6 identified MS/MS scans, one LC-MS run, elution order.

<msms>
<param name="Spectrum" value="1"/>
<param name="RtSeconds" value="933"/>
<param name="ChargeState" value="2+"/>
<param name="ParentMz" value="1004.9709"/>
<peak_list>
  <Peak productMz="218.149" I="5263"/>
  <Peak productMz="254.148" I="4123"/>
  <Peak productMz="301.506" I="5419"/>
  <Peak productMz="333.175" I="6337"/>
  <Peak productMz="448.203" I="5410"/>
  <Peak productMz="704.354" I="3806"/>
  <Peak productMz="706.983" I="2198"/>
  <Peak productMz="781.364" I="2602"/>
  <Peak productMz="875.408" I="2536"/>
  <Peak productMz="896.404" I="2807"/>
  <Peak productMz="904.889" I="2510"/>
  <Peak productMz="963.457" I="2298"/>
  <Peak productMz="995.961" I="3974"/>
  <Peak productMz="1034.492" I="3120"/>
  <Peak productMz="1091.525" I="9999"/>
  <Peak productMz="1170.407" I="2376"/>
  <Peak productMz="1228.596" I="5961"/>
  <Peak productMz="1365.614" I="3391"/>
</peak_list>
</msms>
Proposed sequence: LSAAADDHHGASATGAKDDAK (0.90)
Bonds covered: 8 of 20
Neutral mass: 2007.927 Da
Order not shown by the fragments: L1-H8, S12-T14, G15-K17, A20-K21
Matched peaks:
* 1091.53 = y12
* 333.18 = y3
* 1228.60 = y13
* 448.20 = y4
* 218.15 = y2
* 254.15 = b3-H2O
* 995.96 = prec-H2O 2+
* 704.35 = y7
* 1034.49 = y11
* 896.40 = b19 2+
* 781.36 = b17 2+
* 963.46 = y10

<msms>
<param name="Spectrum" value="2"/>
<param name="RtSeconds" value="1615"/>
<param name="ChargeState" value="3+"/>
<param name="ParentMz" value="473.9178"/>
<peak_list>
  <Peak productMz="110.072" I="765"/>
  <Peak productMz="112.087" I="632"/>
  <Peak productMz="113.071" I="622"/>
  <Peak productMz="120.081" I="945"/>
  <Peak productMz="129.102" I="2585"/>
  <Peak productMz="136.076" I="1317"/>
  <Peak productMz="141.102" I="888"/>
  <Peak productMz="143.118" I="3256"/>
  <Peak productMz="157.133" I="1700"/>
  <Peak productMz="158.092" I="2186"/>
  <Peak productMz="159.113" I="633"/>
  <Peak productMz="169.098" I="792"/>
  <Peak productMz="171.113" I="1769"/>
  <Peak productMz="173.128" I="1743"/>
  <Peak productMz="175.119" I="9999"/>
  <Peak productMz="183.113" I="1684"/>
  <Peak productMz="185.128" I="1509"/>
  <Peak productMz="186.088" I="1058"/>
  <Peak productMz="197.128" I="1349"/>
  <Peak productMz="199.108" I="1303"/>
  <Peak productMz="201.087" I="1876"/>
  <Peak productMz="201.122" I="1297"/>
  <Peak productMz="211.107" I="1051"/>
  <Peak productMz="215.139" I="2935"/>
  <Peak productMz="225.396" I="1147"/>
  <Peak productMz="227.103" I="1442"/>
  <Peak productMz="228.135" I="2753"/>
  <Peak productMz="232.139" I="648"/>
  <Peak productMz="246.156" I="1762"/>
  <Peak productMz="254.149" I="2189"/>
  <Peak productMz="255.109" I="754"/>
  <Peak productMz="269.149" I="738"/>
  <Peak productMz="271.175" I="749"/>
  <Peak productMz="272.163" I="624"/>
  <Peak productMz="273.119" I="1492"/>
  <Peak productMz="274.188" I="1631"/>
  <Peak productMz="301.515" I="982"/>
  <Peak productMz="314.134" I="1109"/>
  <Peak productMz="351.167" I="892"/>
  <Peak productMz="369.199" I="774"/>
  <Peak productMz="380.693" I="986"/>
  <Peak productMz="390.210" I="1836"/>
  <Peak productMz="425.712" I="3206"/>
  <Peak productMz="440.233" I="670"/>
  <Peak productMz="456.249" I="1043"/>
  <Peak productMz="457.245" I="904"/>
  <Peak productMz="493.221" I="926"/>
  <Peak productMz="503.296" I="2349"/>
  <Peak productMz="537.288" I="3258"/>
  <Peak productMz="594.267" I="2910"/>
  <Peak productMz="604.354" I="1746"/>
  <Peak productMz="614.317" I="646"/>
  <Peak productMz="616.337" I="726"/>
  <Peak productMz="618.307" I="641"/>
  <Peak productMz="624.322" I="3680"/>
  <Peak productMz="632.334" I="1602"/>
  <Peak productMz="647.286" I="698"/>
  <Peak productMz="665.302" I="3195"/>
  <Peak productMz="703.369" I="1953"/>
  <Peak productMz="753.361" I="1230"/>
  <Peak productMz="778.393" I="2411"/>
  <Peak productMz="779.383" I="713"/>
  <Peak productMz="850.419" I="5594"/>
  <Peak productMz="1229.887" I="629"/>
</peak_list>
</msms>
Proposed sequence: LNASLAPESPAHGR (0.99)
Bonds covered: 9 of 13
Neutral mass: 1418.732 Da
Order not shown by the fragments: L1-N2, A3-A6
Matched peaks:
* 175.12 = y1
* 850.42 = y8
* 624.32 = y6
* 537.29 = y5
* 425.71 = y8 2+
* 228.14 = b2
* 254.15 = int. ASL-H2O
* 158.09 = y1-NH3
* 273.12 = int. NAS
* 753.36 = y7
* 314.13 = int. PES
* 211.11 = b2-NH3
* 369.20 = y3
* 110.07 = H immonium
* 255.11 = int. NAS-H2O
* 271.18 = a3
* 269.15 = y5 2+
* 779.38 = b8-NH3
* 440.23 = y4
* 232.14 = y2
* 614.32 = b13-H2O 2+
* 112.09 = R-NH3 immonium
* 272.16 = int. ASL
Likely also present: GILATC(cam)SAR (2+), giving b2 171.11, y2 246.16, y4 493.22, y5 594.27, y6 665.30, y7 778.39

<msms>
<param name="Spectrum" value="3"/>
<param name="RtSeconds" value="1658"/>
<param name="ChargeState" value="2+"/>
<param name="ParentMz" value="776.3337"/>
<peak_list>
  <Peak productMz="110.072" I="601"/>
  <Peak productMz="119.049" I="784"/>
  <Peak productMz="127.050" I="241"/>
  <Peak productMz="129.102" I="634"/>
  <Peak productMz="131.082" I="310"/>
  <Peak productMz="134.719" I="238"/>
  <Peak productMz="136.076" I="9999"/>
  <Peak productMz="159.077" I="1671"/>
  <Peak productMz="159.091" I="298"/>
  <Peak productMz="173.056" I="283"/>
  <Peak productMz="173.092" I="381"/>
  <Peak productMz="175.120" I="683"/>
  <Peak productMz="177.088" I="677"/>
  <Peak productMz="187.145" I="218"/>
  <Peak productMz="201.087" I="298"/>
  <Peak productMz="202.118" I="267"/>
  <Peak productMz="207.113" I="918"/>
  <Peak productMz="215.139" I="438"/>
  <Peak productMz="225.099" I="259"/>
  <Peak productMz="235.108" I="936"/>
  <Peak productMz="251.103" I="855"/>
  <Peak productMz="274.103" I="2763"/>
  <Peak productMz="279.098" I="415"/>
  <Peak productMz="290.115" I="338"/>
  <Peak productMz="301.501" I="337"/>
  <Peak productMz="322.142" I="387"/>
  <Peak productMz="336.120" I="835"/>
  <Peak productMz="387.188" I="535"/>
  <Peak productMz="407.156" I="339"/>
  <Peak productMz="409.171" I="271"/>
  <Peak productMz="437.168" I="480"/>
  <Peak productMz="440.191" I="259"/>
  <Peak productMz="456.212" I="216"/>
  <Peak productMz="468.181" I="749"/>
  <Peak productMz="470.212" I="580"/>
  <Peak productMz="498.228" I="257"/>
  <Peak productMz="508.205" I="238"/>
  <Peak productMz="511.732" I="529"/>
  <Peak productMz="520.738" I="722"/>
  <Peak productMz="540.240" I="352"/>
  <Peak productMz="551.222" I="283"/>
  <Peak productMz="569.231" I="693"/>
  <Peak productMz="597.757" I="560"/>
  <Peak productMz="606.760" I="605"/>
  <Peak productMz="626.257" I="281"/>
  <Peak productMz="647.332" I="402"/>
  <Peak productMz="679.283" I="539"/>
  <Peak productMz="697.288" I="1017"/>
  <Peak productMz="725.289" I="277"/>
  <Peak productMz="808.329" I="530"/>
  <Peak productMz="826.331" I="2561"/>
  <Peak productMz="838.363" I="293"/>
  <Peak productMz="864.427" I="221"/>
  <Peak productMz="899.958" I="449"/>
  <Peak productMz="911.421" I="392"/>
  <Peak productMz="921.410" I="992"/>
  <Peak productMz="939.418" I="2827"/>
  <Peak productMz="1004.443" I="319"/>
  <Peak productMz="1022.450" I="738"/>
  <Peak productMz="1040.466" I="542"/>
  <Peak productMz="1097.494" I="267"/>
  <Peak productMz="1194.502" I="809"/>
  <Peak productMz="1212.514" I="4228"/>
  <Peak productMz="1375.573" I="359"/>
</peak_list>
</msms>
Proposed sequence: TGDGHTGAELTGDYAS (0.99)
Bonds covered: 12 of 15
Neutral mass: 1550.653 Da
Order not shown by the fragments: T1-G2, G4-H5, A15-S16
Matched peaks:
* 136.08 = Y immonium
* 1212.51 = b13
* 939.42 = b10
* 274.10 = b3
* 826.33 = b9
* 159.08 = b2
* 697.29 = b8
* 921.41 = b10-H2O
* 235.11 = int. YA
* 207.11 = int. YA-CO
* 251.10 = int. DY-CO
* 336.12 = int. GDY
* 1194.50 = b13-H2O
* 468.18 = b5
* 1022.45 = b11-H2O
* 520.74 = b11 2+
* 569.23 = b6
* 177.09 = y2
* 606.76 = b13 2+
* 110.07 = H immonium
* 470.21 = b10 2+
* 597.76 = b13-H2O 2+
* 1040.47 = b11
* 679.28 = b8-H2O
* 387.19 = int. LTGD
* 808.33 = b9-H2O
* 511.73 = b11-H2O 2+
* 437.17 = y4-H2O
* 215.14 = int. LT
* 279.10 = int. DY
* 911.42 = a10
* 322.14 = y3-H2O
* 173.09 = int. AE-CO
* 1375.57 = b14
* 540.24 = b12-H2O 2+
* 407.16 = int. GDYA
* 131.08 = a2
* 201.09 = int. AE
* 173.06 = int. GD
* 551.22 = b6-H2O
* 626.26 = b7
* 1097.49 = b12
* 440.19 = a5
* 187.15 = int. LT-CO

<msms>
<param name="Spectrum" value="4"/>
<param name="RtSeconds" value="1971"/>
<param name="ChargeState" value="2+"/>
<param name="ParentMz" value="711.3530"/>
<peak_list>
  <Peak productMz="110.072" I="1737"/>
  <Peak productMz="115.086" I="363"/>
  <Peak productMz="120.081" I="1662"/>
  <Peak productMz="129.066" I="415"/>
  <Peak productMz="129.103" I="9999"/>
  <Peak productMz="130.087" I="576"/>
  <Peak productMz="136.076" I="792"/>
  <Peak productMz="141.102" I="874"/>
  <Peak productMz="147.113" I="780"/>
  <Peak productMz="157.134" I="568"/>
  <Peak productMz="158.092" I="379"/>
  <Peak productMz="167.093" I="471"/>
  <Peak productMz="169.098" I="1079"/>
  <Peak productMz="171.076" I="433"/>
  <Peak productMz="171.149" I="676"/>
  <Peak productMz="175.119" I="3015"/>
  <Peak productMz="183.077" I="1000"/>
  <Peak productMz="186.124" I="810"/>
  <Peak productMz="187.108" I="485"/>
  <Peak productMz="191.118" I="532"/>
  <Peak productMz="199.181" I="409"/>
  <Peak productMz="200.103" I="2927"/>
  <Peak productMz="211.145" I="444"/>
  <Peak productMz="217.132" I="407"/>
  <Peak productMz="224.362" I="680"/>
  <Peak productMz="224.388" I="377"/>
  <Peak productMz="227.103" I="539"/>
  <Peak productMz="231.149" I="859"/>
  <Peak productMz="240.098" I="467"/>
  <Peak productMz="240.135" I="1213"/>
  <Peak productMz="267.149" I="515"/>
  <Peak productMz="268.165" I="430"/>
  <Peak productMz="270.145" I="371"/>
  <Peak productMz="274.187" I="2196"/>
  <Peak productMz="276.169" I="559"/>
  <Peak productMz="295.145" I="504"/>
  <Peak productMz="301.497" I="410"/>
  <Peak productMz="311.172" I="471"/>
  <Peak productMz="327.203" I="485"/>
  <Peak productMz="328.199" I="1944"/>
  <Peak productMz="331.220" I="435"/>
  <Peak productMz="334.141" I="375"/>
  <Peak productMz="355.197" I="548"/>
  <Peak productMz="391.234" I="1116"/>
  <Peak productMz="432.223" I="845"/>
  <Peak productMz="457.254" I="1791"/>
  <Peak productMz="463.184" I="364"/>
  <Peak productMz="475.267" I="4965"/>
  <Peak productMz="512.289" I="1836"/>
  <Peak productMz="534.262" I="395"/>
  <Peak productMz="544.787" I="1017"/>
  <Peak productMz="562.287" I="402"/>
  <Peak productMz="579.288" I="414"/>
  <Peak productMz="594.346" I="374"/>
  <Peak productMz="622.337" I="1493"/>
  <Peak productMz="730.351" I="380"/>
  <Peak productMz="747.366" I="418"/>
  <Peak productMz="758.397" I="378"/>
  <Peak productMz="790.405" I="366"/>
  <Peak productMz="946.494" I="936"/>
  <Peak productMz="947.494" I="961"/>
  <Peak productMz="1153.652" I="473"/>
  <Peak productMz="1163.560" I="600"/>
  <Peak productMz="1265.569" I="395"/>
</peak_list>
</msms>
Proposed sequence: FADEVIAESERR (0.90)
Bonds covered: 5 of 11
Protein match: Lysine--tRNA ligase (lysS, A0ABY6I9K9)
Neutral mass: 1420.691 Da
Order not shown by the fragments: F1-D3, V5-I6, A7-E10
Matched peaks:
* 175.12 = y1
* 120.08 = F immonium
* 544.79 = y9 2+
* 191.12 = a2
* 331.22 = y2
* 747.37 = y6
* 730.35 = y6-NH3
* 158.09 = y1-NH3
* 334.14 = b3
* 463.18 = b4

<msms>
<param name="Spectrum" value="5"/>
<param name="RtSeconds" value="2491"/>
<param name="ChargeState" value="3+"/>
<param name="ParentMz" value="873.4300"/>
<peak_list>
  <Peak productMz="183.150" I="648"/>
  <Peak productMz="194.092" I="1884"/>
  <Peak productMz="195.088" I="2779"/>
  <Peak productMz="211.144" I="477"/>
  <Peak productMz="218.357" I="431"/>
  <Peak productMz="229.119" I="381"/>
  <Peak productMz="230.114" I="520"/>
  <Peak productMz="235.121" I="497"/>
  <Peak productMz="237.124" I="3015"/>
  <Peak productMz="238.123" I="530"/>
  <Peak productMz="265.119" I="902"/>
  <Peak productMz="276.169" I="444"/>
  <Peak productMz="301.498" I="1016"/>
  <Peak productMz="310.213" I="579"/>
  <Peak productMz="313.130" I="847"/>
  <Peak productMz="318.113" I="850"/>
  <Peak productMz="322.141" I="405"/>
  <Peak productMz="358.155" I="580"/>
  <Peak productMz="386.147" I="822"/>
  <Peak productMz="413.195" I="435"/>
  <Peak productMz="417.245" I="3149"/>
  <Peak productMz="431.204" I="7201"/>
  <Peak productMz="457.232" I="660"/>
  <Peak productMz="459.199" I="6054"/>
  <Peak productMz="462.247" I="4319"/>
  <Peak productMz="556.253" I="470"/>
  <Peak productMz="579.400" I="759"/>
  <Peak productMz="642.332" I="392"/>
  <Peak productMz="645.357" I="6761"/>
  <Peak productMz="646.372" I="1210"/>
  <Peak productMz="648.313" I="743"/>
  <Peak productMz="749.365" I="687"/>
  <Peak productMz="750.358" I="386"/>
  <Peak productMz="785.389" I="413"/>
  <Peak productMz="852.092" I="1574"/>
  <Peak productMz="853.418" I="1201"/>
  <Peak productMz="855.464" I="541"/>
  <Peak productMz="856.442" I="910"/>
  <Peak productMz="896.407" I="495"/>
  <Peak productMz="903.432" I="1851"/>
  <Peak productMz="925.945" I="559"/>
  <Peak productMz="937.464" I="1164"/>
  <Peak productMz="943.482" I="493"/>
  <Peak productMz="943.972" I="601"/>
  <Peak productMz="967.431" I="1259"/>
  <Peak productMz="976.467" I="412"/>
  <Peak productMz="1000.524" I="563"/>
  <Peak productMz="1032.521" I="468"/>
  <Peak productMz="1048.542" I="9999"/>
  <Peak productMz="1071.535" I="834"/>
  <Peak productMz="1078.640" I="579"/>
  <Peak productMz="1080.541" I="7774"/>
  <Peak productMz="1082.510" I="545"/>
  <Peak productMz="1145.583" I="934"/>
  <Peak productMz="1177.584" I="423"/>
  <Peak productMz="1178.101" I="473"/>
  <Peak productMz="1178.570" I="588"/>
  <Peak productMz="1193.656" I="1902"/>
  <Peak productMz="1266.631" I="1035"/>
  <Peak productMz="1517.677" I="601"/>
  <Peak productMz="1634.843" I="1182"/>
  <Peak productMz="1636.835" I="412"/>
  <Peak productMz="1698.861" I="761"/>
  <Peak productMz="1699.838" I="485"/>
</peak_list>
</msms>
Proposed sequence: TYGHPIVLRPVSSEDAM(ox)TADWTR (0.99)
Bonds covered: 10 of 22
Protein match: GMP synthase [glutamine-hydrolyzing] (guaA, A0ABY6IA81)
Neutral mass: 2617.268 Da
Order not shown by the fragments: T1-Y2, I6-V7, L8-D15, A16-M17, A19-D20, T22-R23
Matched peaks:
* 1048.54 = y19-CH4SO 2+
* 1080.54 = y19 2+
* 431.20 = a4
* 459.20 = b4
* 462.25 = y3
* 237.12 = a2
* 903.43 = y8-CH4SO
* 852.09 = prec-CH4SO 3+
* 967.43 = y8
* 1145.58 = y21-CH4SO 2+
* 265.12 = b2
* 1071.54 = y19-H2O 2+
* 579.40 = int. PIVLR
* 648.31 = y5
* 749.37 = y6
* 358.16 = int. YGH
* 310.21 = int. PIV
* 925.95 = y16 2+
* 556.25 = b5
* 276.17 = y2
* 1177.58 = y21 2+
* 785.39 = y21 3+
* 322.14 = b3

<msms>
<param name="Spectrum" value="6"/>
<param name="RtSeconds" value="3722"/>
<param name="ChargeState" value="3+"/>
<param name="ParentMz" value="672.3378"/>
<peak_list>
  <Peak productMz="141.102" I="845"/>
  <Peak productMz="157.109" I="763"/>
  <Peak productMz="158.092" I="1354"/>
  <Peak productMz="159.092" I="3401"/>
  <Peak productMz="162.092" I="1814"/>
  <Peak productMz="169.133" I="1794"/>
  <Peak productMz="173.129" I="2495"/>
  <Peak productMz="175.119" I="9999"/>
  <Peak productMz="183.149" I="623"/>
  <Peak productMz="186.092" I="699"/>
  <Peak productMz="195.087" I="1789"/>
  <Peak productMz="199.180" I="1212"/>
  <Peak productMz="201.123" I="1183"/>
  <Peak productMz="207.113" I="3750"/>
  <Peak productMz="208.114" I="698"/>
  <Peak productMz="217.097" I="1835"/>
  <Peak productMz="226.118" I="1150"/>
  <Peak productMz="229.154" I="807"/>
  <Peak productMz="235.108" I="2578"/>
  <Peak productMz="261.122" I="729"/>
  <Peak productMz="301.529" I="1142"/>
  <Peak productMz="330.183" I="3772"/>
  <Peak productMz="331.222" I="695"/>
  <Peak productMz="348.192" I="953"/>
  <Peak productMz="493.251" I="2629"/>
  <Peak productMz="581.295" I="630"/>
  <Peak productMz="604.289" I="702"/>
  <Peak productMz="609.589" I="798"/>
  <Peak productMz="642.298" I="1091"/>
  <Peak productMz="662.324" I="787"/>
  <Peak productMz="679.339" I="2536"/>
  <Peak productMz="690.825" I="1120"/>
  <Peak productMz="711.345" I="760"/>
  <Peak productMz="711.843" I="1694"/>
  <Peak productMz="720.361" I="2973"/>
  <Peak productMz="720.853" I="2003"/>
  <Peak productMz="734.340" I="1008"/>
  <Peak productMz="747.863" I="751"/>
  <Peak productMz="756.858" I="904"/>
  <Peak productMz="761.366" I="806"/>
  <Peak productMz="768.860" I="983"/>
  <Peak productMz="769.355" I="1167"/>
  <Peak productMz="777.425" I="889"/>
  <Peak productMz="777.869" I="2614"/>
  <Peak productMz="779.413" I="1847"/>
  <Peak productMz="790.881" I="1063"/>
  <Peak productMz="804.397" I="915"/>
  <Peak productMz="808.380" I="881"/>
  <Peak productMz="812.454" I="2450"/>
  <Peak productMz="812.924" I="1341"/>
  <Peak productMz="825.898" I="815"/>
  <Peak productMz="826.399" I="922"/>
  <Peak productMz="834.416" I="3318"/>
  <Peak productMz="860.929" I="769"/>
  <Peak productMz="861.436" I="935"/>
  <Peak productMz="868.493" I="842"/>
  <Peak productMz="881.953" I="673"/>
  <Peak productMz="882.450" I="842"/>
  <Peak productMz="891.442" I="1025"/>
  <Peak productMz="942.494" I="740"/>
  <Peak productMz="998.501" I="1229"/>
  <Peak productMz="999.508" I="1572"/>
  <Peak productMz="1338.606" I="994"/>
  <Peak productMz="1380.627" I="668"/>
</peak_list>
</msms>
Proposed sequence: FSLLDSMTEIRDFERR (0.90)
Bonds covered: 6 of 15
Protein match: DUF2252 domain-containing protein (OGH68_09000, A0ABY6I3P8)
Neutral mass: 2013.992 Da
Order not shown by the fragments: F1-S2, S6-E14
Matched peaks:
* 175.12 = y1
* 330.18 = b3-H2O
* 207.11 = a2
* 834.42 = y13 2+
* 720.36 = y11 2+
* 777.87 = y12 2+
* 235.11 = b2
* 173.13 = int. SL-CO
* 217.10 = b2-H2O
* 711.84 = y11-NH3 2+
* 158.09 = y1-NH3
* 201.12 = int. SL
* 769.36 = y12-NH3 2+
* 768.86 = y12-H2O 2+
* 348.19 = b3
* 861.44 = y6-NH3
* 826.40 = y13-NH3 2+ isotope
* 882.45 = y14-NH3 2+
* 825.90 = y13-NH3 2+
* 157.11 = y1-H2O
* 711.35 = y11-H2O 2+
* 208.11 = a2 isotope
* 331.22 = y2
* 881.95 = y14-H2O 2+

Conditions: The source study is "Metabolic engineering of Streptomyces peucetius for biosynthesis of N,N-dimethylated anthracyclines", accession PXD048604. Source species: Streptomyces peucetius subsp. caesius. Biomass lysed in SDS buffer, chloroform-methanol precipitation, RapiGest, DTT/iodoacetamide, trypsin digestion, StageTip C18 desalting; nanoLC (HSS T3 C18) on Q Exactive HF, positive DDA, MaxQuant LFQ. Proteins were cut into peptides with trypsin. The instrument was Q Exactive HF, and the fragmentation method was HCD.